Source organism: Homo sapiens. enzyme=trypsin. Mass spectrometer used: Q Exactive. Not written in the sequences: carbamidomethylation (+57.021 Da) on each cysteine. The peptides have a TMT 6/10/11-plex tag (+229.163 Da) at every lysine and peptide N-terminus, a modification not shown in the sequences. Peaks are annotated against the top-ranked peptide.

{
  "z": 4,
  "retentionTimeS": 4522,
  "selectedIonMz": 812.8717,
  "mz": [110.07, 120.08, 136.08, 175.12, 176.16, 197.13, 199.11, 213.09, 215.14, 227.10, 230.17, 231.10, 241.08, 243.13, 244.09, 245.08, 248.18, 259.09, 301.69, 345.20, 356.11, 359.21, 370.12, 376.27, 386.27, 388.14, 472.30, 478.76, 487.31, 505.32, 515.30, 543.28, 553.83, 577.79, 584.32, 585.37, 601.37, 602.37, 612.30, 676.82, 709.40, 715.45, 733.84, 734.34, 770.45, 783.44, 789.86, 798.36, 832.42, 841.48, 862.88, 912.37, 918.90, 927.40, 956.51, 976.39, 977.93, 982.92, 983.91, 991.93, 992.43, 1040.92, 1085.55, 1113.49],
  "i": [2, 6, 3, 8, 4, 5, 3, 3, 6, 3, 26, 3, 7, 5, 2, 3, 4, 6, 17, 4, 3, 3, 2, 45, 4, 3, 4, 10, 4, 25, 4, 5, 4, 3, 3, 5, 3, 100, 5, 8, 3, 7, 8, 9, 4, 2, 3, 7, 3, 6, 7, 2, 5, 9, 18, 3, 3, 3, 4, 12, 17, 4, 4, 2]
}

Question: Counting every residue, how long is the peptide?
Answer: Peptide length = 23 residues.

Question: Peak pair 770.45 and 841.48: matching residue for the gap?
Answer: They sit 71.03 apart, and that matches alanine (A) (residue mass 71.04).

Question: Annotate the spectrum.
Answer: y(1) (376.27); y(2) (505.32); y(3) (602.37); y(3)^2 (301.69); y(4) (715.45); b(1) (386.27); b(3) (585.37); b(5) (770.45); b(6) (841.48); b(7) (956.51); b(7)^2 (478.76); b(8) (1085.55); b(8)^2 (543.28); y(2)-18 (487.31); b(9)-98^2 (577.79); b(15)-98^2 (976.39); b(16)-98^2 (1040.92); PE-28 internal (199.11); EI-28 internal (215.14); PE internal (227.10); EE-28 internal (231.10); EE-18 internal (241.08); EI internal (243.13); EN internal (244.09); DE internal (245.08); EE internal (259.09); EEE-18 internal (370.12); EEE internal (388.14); intact tag (230.17)

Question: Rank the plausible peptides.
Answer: RAQGQADES[Phospho]S[Phospho]ENEEEEIELIPEK
Match confidence: 0.99
Not ruled out: nothing close

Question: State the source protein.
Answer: Jerky protein homolog-like (JRKL, Q9Y4A0), residues 452 to 474.

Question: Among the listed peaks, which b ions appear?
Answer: b1, b3, b5, b6, b7 and b8.